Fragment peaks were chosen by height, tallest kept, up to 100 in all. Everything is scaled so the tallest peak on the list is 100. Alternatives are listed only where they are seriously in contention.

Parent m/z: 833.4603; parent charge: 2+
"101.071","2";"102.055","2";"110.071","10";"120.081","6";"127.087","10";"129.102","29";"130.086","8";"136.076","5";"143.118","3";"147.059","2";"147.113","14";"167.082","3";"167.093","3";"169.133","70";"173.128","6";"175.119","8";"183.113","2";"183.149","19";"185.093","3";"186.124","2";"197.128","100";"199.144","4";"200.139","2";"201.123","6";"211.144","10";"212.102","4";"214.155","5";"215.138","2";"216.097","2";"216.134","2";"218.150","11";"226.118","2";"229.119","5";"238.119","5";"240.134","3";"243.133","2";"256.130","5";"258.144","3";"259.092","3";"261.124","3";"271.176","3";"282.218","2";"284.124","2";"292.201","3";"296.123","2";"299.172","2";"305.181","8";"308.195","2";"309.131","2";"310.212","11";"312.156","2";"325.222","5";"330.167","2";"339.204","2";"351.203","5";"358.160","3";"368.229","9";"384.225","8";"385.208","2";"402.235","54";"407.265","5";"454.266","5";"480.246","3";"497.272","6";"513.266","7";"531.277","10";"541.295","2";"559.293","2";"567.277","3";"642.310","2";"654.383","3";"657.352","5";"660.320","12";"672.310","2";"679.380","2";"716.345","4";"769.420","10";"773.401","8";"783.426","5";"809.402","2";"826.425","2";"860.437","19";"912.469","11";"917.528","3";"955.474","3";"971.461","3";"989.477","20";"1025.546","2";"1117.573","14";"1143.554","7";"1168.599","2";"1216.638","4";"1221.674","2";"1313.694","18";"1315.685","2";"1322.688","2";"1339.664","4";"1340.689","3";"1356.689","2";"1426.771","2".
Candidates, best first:
1. (carb)-VPIPVKESIEEPSAK | 99%
Mods: carbamylation on the N-terminus
Theoretical neutral mass: 1664.8985 Da
Precursor mass error: +4.5 ppm
Intensity explained: 43%
Backbone bonds with an ion: 13 of 14
Taxon: Homo sapiens
Order not shown by the fragments: V1-P2
Ion assignments:
imm(E) 102.055
y1-18 129.102
y1-17 130.086
y1 147.113
y2-18 200.139
y2-17 201.123
y2 218.150
internal PSA-18 238.119
b2 240.134
internal PSA 256.130
y3 305.181
internal PIP 308.195
internal IPV 310.212
internal ESI-18 312.156
a3 325.222
internal ESI 330.167
y4-18 384.225
y4-17 385.208
y4 402.235
internal PIPV 407.265
internal PVKE 454.266
y5-18 513.266
y5 531.277
internal PVKES 541.295
y10^2 559.293
y6-18 642.310
internal PVKESI 654.383
y12^2 657.352
y6 660.320
y7 773.401
y8 860.437
y9-18 971.461
y9 989.477
y10 1117.573
y11 1216.638
y12 1313.694
y13 1426.771

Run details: The biological source of the sample is Homo sapiens. Sample conditions: clinical group: histologically normal; time: adult; material: CD4+ T cells; extract: SDS-PAGE gel protein fractionation; method: gel fractionation, LTQ Orbitrap Velos; fraction: 37. Digestion was done with trypsin. The experiment used HCD for fragmentation.